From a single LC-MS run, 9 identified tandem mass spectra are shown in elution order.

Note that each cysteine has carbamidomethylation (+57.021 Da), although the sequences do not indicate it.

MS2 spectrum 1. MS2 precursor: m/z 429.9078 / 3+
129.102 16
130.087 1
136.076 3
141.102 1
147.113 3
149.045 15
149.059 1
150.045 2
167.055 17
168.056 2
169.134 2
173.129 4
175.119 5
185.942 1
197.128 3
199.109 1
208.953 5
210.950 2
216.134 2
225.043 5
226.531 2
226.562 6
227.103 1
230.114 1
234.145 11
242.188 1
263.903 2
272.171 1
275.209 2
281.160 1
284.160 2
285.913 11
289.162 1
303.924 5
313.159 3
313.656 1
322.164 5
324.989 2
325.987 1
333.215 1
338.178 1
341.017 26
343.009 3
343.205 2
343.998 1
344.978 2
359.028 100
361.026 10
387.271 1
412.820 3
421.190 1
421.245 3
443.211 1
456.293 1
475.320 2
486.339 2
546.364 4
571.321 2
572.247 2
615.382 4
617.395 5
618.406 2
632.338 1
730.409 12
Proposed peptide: SLHM[+15.9949]SVAASLKK (prob. 0.90)
Calculated monoisotopic mass: 1286.7017 Da
Bonds covered: 7 of 11
Peak annotations: y1-H2O (129.102), y1-NH3 (130.087), y1 (147.113), a2 (173.129), y2 (275.209), b3 (338.178), y4 (475.320), y5 (546.364), b5 (572.247), y6 (617.395)
Probably co-isolated: KDEVVIR (2+), giving y1 (175.119), y3 (387.271), y4 (486.339), y5 (615.382), y6 (730.409)

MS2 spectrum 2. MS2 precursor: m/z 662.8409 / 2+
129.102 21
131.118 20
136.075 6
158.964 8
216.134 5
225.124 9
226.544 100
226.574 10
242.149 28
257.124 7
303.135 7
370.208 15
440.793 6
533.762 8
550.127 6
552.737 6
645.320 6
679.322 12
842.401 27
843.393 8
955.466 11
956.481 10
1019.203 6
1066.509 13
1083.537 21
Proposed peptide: LQQIYDSDKSK (prob. 0.90)
Calculated monoisotopic mass: 1323.6670 Da
Bonds covered: 4 of 10
Peak annotations: y1-H2O (129.102), Y immonium (136.075), y2-H2O (216.134), b2-NH3 (225.124), b2 (242.149), internal-QQ (257.124), b3 (370.208), y9-NH3^2+ (533.762), y6 (679.322), y7 (842.401), y8 (955.466), y9-NH3 (1066.509), y9 (1083.537)

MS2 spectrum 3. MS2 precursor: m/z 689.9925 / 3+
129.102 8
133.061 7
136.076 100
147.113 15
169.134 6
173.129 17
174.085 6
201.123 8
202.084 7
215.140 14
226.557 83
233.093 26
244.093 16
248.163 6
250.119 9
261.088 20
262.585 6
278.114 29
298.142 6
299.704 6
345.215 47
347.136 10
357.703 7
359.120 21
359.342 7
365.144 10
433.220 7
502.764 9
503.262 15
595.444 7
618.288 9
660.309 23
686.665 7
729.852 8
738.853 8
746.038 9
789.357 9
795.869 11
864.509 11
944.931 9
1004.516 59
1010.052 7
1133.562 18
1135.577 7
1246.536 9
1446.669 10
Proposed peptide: YNSLDQDVEPGSRFDPTK (prob. 0.90)
Calculated monoisotopic mass: 2066.9545 Da
Bonds covered: 8 of 17
Peak annotations: y1-H2O (129.102), Y immonium (136.076), y1 (147.113), internal-SL-CO (173.129), internal-SL (201.123), internal-NS (202.084), internal-DQ (244.093), y2 (248.163), a2 (250.119), b2-NH3 (261.088), b2 (278.114), y3 (345.215), b3-H2O (347.136), internal-DQD (359.120), b3 (365.144), y9^2+ (502.764), internal-PGSRFD (660.309), y13-NH3^2+ (729.852), y14^2+ (795.869), y9 (1004.516), y10 (1133.562)

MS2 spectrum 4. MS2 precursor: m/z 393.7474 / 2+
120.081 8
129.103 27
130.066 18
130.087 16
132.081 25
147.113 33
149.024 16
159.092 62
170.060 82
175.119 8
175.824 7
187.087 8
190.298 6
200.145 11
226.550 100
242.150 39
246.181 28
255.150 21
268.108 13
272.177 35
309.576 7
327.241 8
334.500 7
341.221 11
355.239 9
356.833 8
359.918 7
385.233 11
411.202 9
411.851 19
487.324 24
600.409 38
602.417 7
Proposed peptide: WLGALVK (prob. 0.95)
Calculated monoisotopic mass: 785.4800 Da
Bonds covered: 4 of 6
Peak annotations: y1-H2O (129.103), y1-NH3 (130.087), y1 (147.113), W immonium (159.092), internal-LGA (242.150), y2 (246.181), a2 (272.177), internal-GALV (341.221), precursor-NH3^2+ (385.233), y5 (487.324), y6 (600.409)

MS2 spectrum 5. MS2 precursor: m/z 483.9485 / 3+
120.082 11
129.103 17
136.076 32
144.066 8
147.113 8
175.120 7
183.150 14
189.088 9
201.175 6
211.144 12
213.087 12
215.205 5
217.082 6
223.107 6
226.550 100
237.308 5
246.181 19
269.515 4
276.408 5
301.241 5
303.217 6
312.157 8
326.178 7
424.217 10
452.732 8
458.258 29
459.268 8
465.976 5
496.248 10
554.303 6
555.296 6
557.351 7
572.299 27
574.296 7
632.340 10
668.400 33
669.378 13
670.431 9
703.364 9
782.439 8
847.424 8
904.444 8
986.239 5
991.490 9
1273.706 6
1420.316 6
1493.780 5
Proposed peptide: DTGVKAPLPLPDVK (prob. 0.90)
Calculated monoisotopic mass: 1448.8239 Da
Bonds covered: 6 of 13
Peak annotations: y1-H2O (129.103), y1 (147.113), a2 (189.088), b2 (217.082), y2 (246.181), internal-PDV (312.157), b7-H2O^2+ (326.178), y4 (458.258), b6 (572.299), y6 (668.400), b8 (782.439)

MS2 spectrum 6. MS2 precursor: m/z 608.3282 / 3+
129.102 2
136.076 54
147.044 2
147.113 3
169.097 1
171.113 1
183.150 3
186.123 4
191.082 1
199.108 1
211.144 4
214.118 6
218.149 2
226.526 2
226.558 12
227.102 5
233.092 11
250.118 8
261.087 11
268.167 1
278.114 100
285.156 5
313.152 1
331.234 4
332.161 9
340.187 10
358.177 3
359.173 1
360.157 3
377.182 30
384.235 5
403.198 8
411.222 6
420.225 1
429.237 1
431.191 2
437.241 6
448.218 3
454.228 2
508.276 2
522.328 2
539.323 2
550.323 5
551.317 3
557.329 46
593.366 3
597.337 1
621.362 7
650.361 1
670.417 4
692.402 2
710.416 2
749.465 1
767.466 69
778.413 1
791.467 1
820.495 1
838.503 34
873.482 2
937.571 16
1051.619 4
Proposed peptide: ATPPTGTPVQYIAHELK (prob. 0.90)
Calculated monoisotopic mass: 1821.9625 Da
Bonds covered: 4 of 16
Peak annotations: y1-H2O (129.102), Y immonium (136.076), y1 (147.113), y7^2+ (437.241), y5 (597.337), y6-H2O (692.402), y6 (710.416), y7 (873.482)
Probably co-isolated: YNVAPLPELAK (2+), giving y2 (218.149), b2 (278.114), y3 (331.234), b3 (377.182), b4 (448.218), y5 (557.329), y6 (670.417), y7 (767.466), y8 (838.503), y9 (937.571), y10 (1051.619)

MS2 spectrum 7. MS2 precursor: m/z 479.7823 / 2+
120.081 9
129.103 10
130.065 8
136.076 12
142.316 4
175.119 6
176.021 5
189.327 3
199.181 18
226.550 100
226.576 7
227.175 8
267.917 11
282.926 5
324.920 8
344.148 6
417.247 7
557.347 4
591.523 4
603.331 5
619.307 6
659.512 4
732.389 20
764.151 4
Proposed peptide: LLLSDLER (prob. 0.98)
Calculated monoisotopic mass: 957.5495 Da
Bonds covered: 4 of 7
Peak annotations: y1 (175.119), a2 (199.181), b2 (227.175), y3 (417.247), y5 (619.307), y6 (732.389)

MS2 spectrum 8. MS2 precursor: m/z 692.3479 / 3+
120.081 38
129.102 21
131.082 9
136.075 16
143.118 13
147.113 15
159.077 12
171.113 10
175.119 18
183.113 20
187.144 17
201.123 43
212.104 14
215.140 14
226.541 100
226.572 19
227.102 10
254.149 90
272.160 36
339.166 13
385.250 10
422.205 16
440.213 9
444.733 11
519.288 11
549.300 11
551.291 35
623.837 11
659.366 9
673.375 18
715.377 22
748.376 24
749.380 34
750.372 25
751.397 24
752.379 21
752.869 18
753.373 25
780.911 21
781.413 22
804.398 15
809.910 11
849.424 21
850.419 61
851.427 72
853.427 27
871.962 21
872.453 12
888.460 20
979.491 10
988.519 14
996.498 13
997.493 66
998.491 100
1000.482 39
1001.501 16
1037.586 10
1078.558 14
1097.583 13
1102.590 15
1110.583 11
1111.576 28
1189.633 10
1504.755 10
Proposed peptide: EVQTLADESTLHDLFGTAK (prob. 0.90)
Calculated monoisotopic mass: 2074.0219 Da
Bonds covered: 7 of 18
Peak annotations: F immonium (120.081), y1-H2O (129.102), y1 (147.113), a2 (201.123), b3-H2O (339.166), b4-H2O (440.213), y8^2+ (444.733), y7 (751.397), y14^2+ (752.869), y14^2+ isotope (753.373), b15^2+ (850.419), y16-NH3^2+ (851.427), y8 (888.460), y10 (1102.590), y11 (1189.633), y14 (1504.755)
Probably co-isolated: GTLLFTGATASWR (2+), giving b2 (159.077), y1 (175.119), b3 (272.160), y7 (748.376), y8 (849.424), y9 (996.498)

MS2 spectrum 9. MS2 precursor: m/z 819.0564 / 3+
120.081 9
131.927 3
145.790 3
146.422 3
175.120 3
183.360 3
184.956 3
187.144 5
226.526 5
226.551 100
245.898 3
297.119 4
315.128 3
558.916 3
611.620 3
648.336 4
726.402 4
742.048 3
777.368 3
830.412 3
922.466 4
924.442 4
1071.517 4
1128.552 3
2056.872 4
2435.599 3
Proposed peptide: EANASAIIHTGDFGFFEASSLDR (prob. 0.90)
Calculated monoisotopic mass: 2454.1452 Da
Bonds covered: 7 of 22
Peak annotations: F immonium (120.081), y1 (175.120), b3-H2O (297.119), b3 (315.128), y6 (648.336), y7 (777.368), y8 (924.442), y9 (1071.517), y10 (1128.552)

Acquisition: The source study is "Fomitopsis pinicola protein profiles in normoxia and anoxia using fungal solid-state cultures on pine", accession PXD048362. Organism(s): Fomitopsis pinicola. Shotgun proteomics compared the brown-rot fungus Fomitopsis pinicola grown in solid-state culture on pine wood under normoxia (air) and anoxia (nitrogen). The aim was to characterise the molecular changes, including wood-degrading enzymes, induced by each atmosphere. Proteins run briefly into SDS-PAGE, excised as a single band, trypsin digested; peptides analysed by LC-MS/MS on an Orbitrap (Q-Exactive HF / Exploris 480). The enzyme used for digestion was trypsin. Mass spectrometer used: Orbitrap Exploris 480.